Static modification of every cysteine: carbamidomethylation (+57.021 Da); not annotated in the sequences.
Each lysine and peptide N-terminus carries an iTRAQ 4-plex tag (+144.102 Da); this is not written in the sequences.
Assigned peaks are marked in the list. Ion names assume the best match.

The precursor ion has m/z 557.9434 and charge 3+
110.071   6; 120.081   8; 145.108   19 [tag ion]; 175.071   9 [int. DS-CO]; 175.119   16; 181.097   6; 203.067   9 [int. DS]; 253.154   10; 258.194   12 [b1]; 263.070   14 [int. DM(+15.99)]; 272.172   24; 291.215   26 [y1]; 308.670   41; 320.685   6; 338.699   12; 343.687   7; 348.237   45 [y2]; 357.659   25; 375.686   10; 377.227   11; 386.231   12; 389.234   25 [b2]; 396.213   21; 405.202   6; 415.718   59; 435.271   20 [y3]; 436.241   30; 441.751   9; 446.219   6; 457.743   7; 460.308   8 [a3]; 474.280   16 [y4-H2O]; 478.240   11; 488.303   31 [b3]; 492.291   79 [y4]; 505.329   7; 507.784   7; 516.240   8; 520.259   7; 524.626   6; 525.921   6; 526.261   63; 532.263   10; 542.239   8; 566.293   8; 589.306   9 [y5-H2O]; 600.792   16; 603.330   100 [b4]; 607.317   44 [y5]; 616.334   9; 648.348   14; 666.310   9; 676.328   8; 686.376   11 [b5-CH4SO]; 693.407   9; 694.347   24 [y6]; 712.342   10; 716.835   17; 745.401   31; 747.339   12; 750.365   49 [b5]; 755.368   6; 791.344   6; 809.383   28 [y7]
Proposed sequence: IMVDM(+15.99)LDSDGSGK
Assignment confidence: firm
PTMs: oxidation on M5; Monoisotopic mass: 1670.8099 Da; Precursor error: -0.9 ppm; Share of listed intensity explained: 48%; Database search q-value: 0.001; From protein: Calpain-2 catalytic subunit (CAPN2, P17655); Position in protein: 579-591; Measured neutral mass: 1670.808 Da

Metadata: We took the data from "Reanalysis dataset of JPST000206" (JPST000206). The sample originates from Homo sapiens. The digesting enzyme was trypsin. Measurements were performed with LTQ Orbitrap Velos as the instrument.